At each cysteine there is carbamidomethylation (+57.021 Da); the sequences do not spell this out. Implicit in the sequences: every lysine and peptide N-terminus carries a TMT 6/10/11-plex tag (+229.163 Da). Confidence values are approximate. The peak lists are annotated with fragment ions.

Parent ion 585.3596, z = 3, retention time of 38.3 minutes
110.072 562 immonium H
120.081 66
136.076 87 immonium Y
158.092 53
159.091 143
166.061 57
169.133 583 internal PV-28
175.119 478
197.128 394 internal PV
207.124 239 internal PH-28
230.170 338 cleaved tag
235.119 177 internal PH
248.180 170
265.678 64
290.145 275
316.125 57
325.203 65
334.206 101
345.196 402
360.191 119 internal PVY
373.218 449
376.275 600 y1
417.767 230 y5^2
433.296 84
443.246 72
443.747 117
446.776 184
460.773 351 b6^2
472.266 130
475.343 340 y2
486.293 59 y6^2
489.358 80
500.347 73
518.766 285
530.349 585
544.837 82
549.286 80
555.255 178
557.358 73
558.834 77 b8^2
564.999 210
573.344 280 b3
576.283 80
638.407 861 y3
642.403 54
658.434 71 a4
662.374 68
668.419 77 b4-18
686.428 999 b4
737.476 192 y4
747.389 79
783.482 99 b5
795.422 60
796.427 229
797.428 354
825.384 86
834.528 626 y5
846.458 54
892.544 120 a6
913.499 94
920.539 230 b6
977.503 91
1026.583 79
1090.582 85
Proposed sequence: LETLPHPVYVK
Est. probability: 99%
Modifications: only the fixed ones
Molecular formula: C78[13C]8H138N16[15N]2O20
Precursor mass error: +1.5 ppm
Intensity explained: 56%
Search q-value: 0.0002
Neutral mass: 1753.057 Da

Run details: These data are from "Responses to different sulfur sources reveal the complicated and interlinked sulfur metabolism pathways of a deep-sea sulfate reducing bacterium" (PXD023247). Species: Oceanidesulfovibrio marinus. The digest was prepared with trypsin. The instrument in this experiment was Q Exactive Plus; ions were fragmented by HCD.